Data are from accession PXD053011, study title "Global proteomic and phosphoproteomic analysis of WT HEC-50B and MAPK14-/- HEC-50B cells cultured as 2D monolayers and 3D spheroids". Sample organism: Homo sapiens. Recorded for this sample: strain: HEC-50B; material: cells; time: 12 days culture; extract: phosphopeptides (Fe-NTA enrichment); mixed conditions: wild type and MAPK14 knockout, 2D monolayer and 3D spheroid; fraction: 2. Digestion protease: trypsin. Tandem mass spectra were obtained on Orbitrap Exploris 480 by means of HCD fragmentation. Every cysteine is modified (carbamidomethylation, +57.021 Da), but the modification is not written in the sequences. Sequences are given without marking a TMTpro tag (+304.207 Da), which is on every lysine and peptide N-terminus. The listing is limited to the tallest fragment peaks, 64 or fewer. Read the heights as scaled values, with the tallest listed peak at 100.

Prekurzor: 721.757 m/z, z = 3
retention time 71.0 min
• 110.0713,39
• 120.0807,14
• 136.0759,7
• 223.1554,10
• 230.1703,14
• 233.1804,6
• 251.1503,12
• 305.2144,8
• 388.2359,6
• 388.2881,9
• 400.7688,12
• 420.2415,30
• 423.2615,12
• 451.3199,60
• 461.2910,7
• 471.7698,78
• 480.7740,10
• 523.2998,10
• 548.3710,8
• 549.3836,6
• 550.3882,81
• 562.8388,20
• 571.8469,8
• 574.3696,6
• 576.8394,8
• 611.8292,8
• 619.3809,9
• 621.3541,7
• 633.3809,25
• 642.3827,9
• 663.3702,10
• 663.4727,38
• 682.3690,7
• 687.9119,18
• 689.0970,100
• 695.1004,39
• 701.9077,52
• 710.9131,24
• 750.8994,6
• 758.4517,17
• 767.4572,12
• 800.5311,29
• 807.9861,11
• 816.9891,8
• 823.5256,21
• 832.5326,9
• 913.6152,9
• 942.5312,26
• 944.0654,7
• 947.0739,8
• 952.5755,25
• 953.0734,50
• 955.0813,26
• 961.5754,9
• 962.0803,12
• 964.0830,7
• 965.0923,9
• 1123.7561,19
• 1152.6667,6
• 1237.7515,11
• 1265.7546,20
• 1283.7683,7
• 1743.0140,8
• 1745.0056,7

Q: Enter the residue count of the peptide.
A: 13 residues.

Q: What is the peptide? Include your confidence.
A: DSRPLS(ph)PILHIVK
Assignment confidence: confident

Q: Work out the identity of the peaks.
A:
110.0713 → imm H
223.1554 → internal LH-CO
251.1503 → internal LH
305.2144 → intact tag
400.7688 → y4(2+)
420.2415 → b1
451.3199 → y1
471.7698 → b6-H3PO4(2+)
550.3882 → y2
574.3696 → internal PILHI
576.8394 → b8-H3PO4(2+)
633.3809 → b9-H3PO4(2+)
663.3702 → b3
663.4727 → y3
682.3690 → b9(2+)
689.0970 → precursor-H3PO4(3+)
701.9077 → b10-H3PO4(2+)
750.8994 → b10(2+)
758.4517 → b11-H3PO4(2+)
800.5311 → y4
807.9861 → b12-H3PO4(2+)
823.5256 → y12-H3PO4(2+)
913.6152 → y5
942.5312 → b6-H3PO4
1123.7561 → y7
1152.6667 → b8-H3PO4
1265.7546 → b9-H3PO4

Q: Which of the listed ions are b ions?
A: b1, b3, b9 and b10.